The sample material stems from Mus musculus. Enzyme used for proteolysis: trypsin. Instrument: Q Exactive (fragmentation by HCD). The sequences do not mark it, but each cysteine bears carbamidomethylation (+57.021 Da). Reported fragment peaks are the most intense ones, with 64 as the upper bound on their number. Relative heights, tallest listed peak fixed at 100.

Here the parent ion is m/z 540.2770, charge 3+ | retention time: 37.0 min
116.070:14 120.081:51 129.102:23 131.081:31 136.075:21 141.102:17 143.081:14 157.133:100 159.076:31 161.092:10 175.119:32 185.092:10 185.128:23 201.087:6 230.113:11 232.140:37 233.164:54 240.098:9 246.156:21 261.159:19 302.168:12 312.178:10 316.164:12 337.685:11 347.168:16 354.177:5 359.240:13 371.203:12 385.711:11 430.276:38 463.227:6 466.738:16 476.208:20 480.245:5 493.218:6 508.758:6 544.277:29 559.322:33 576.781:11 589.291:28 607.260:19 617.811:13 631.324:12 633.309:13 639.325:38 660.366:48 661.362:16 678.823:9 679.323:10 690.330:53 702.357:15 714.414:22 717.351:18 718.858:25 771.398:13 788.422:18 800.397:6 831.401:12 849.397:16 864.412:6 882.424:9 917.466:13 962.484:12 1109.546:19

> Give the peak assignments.
175.119 is y1+; 246.156 is y2+; 359.240 is y3+; 430.276 is y4+; 559.322 is y5+; 660.366 is y6+; 788.422 is y7+; 917.466 is y8+; 631.324 is b4+; 316.164 is b4++; 702.357 is b5+; 831.401 is b6+; 771.398 is y7-NH3+; 385.711 is y7-H2O++; 678.823 is b11-NH3++; 679.323 is b11-NH3++ isotope

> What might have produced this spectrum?
M(ox)K(gg)QLAEQTEALAR 99%

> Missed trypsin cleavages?
No site was missed.